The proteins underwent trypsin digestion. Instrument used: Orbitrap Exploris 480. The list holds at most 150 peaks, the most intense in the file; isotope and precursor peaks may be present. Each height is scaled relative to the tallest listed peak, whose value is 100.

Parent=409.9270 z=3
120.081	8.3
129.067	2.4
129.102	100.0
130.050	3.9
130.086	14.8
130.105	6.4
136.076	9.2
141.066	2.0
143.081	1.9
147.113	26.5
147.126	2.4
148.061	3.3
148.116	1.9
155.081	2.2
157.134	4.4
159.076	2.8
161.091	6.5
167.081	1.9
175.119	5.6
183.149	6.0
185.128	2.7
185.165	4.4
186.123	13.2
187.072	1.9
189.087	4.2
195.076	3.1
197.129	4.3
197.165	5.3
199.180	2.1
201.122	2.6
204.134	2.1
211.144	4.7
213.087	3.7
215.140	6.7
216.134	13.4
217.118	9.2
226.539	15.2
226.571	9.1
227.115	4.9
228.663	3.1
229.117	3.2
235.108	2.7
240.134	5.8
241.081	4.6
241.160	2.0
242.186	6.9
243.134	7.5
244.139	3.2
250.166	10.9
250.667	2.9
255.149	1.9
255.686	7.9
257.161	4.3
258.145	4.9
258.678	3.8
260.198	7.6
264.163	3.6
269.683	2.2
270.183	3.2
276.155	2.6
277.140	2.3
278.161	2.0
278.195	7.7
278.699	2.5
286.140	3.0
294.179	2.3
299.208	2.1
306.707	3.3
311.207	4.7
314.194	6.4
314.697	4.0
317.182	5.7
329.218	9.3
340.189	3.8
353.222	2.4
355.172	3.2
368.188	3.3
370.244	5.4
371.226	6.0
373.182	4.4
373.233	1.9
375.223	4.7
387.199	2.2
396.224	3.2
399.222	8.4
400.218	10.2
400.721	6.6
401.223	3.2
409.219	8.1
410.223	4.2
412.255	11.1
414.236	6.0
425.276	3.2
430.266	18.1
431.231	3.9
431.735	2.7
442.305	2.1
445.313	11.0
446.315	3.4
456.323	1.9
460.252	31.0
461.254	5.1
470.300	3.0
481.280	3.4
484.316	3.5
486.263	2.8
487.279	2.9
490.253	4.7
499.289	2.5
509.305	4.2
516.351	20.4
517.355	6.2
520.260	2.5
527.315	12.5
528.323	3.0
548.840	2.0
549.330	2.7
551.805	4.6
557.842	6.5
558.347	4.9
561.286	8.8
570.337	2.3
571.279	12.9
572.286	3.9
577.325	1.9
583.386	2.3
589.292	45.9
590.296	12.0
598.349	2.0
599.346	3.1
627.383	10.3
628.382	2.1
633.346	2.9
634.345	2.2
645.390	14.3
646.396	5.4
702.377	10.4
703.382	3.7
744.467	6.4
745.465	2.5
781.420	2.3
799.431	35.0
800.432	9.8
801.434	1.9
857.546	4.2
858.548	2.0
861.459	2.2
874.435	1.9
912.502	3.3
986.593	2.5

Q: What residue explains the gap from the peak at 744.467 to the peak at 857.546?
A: They sit 113.079 apart, and that matches leucine or isoleucine (L/I) (residue mass 113.084).

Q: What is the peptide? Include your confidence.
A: IKELVEAGKIK - high

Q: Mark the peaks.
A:
129.10 → y1-H2O
130.09 → y1-NH3
130.11 → y1-H2O 13C
147.11 → y1
148.12 → y1 13C
242.19 → b2
250.17 → y5-NH3++
250.67 → y5-NH3++ 13C
257.16 → int(AGK)
258.68 → y5++
260.20 → y2
299.21 → int(GKI)
314.19 → y6-H2O++
314.70 → y6-H2O++ 13C
353.22 → b3-H2O
370.24 → int(AGKI)
371.23 → b3
445.31 → y4
446.32 → y4 13C
470.30 → int(KELV)
484.32 → b4
516.35 → y5
517.36 → y5 13C
548.84 → y10-H2O++
549.33 → y10-NH3++
557.84 → y10++
558.35 → y10++ 13C
583.39 → b5
627.38 → y6-H2O
628.38 → y6-H2O 13C
645.39 → y6
646.40 → y6 13C
744.47 → y7
745.47 → y7 13C
857.55 → y8
858.55 → y8 13C
986.59 → y9